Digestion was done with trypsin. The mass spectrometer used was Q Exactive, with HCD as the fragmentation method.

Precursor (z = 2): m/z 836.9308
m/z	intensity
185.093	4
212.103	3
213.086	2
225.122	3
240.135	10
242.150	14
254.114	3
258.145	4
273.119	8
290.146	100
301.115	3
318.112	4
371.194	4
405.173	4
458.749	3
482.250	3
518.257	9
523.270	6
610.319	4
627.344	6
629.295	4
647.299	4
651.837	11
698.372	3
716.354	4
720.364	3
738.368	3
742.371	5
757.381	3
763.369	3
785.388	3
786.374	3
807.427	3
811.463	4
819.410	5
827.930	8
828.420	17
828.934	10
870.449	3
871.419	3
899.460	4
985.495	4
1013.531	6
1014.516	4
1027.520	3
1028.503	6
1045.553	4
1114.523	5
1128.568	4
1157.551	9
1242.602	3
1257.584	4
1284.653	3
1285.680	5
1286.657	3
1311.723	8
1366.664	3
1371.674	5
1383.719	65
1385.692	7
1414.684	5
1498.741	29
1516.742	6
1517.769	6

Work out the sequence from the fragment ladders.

Precursor: m/z 836.9308; charge: 2+; neutral mass: 1671.847 Da.

y ions in order from the C-terminus, measured from water plus a proton (19.018):
y2 290.146: +271.128 = a mass that would fit D + R
y3 405.173: +115.027 = perhaps D
y4 518.257: +113.084 = L/I
y5 647.299: +129.042 = E
Last y ion to whole peptide (MH+): 1025.56 = an unresolved gap

b series | from N-terminus | start H+ (1.007):
b2 242.150: +241.143 = a mass that would fit L/I + Q
b3 371.194: +129.044 = E
b(n) 757.381: +386.187 = an unresolved gap
b(n) 870.449: +113.068 = L/I
b(n) 1383.719: +513.270 = an unresolved gap
b(n) 1498.741: +115.022 = D
From the last b ion to the whole peptide (MH+, less water): 156.10 = R

From b 870.449, y 647.299 and the neutral mass: 156.11 = R

Together the steps give [241.143]E[386.187]LREL[115.027]DR, with each open stretch written as its mass. I and L are not distinguished.

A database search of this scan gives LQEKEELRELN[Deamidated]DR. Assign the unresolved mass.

241.143 = LQ (calculated 241.143)
386.187 = KEE (calculated 386.180)
115.027 = N[Deamidated] (calculated 115.027)
Calculated mass 1671.843 Da; observed 1671.847 Da.

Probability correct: 99%
Peaks accounted for: 290.146: y2; 1383.719: b11; 1498.741: b12; 828.420: prec-NH3(2+); 242.150: b2; 651.837: y10(2+); 240.135: int. EK-H2O; 1157.551: y9-NH3; 518.257: y4; 827.930: prec-H2O(2+); 273.119: y2-NH3; 1028.503: y8-NH3; 523.270: y8(2+); 1414.684: y11-NH3; 647.299: y5; 899.460: y7-NH3; 258.145: int. EK; 371.194: b3; 629.295: y5-H2O; 610.319: b5-H2O; 716.354: y11(2+); 405.173: y3; 1284.653: y10-H2O; 757.381: b6; 225.122: b2-NH3; 786.374: y6-NH3; 458.749: y7(2+); 1027.520: y8-H2O; 870.449: b7; 785.388: y6-H2O